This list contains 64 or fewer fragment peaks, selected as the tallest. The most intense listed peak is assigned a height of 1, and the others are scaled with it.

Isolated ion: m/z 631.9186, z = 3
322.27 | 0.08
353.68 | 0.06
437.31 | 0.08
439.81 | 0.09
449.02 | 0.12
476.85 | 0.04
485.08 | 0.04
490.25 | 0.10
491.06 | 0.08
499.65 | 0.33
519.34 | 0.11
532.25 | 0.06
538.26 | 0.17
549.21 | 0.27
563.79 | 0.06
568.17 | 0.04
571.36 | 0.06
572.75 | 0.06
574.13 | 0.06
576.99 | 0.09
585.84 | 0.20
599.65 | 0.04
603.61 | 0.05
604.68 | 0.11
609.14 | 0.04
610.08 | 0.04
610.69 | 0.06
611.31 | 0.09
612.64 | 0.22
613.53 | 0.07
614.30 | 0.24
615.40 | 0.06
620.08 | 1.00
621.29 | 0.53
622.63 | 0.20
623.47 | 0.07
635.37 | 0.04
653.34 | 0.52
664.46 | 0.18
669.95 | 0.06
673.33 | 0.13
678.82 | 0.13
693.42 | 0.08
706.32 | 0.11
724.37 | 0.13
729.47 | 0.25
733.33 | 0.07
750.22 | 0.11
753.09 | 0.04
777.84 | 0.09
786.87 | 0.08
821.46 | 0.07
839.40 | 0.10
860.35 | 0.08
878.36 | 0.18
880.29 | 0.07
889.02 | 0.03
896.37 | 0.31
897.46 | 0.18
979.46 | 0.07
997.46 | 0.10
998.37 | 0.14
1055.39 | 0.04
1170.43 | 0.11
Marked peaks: {"y2": 322.27, "y3": 437.31, "y4": 538.26, "y5": 653.34, "y6": 724.37, "y7": 839.40, "y8": 896.37, "y9": 997.46, "y10 2+": 572.75, "y12 2+": 673.33, "b5": 549.21, "b7": 750.22, "b9": 998.37, "b10": 1055.39, "b11": 1170.43, "b11 2+": 585.84, "b13 2+": 678.82, "b14 2+": 729.47, "y5-H2O": 635.37, "y6-H2O": 706.32, "y8-H2O": 878.36, "y8-H2O 2+": 439.81, "y12-H2O 2+": 664.46, "b5-NH3": 532.25, "b7-NH3": 733.33, "b10-H2O 2+": 519.34, "b11-H2O 2+": 576.99, "b13-H2O 2+": 669.95, "b15-H2O 2+": 777.84, "y8 2+ or b8 2+": 449.02, "b9 2+ or y9 2+": 499.65}
Best match: VGM[Oxidation]NMSNFTGDADTDM[Oxidation]R
P(correct): 65%
Could also be: VGMNM[Oxidation]SNFTGDADTDM[Oxidation]R (30%)
Same sequence; the site is what is uncertain.

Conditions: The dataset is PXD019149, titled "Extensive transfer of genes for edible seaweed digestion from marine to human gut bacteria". Organism: Bacteroides thetaiotaomicron. Sample conditions: strain: 3731. Protein cleavage by trypsin. Tandem mass spectra were obtained on LTQ Orbitrap Classic by means of CID fragmentation. Low-resolution MS/MS; allow 0.5 m/z on fragment masses.